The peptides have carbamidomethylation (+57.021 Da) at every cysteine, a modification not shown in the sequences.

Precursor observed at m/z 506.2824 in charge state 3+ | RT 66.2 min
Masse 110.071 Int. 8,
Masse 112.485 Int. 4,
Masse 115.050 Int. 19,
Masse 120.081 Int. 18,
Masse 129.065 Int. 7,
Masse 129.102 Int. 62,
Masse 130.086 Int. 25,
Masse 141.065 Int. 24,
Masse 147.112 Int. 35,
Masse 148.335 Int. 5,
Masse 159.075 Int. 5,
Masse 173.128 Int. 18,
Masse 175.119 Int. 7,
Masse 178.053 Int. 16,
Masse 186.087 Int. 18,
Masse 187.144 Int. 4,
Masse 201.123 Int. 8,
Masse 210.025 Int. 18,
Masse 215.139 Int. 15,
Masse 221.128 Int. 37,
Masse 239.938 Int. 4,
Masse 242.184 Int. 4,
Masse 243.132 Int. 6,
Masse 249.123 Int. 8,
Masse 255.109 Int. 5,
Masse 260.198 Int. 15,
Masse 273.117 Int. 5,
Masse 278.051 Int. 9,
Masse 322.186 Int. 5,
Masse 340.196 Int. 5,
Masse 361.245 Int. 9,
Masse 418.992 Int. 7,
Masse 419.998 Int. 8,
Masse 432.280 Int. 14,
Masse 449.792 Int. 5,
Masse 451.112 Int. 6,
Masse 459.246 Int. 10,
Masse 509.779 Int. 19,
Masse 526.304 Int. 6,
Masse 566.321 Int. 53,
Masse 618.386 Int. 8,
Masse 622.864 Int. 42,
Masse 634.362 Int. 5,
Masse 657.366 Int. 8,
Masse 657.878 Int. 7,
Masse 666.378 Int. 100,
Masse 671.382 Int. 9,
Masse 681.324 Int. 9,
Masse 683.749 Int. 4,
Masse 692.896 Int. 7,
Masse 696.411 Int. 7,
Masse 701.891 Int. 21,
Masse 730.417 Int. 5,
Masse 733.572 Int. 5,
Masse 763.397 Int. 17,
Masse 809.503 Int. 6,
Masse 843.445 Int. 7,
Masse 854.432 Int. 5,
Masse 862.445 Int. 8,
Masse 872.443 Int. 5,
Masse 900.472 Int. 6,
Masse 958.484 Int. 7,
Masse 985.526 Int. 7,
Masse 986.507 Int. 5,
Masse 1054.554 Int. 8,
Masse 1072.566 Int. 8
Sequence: GGASLLRDESVATLK
Match probability: 0.99
Formula: C64H113N19O23
Mass error: -0.2 ppm
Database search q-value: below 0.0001
Organism: Bacillus atrophaeus
Observed mass: 1515.825 Da
Order taken from the database: D8-E9, S10-V11
Interpreted peaks: 147.112 y1 | 260.198 y2 | 361.245 y3 | 432.280 y4 | 618.386 y6 | 862.445 y8 | 509.779 y9++ | 566.321 y10++ | 622.864 y11++ | 666.378 y12++ | 701.891 y13++ | 730.417 y14++ | 115.050 b2 | 186.087 b3 | 273.117 b4 | 129.102 y1-H2O | 130.086 y1-NH3 | 242.184 y2-H2O | 657.366 y12-H2O++ | 692.896 y13-H2O++ | 255.109 b4-H2O | 129.065 int(GA) | 141.065 int(AS-H2O) | 159.075 int(AS) | 173.128 int(SL-CO) | 187.144 int(TL-CO) | 201.123 int(SL) | 215.139 int(TL)

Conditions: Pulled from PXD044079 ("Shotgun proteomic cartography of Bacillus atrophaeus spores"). The sample was prepared from Bacillus atrophaeus ATCC 9372. Sample details: strain: ATCC 9372; material: spores; extract: SDS-PAGE single band, trypsin digest. Proteins were cut into peptides with trypsin. Mass spectrometer used: Q Exactive HF.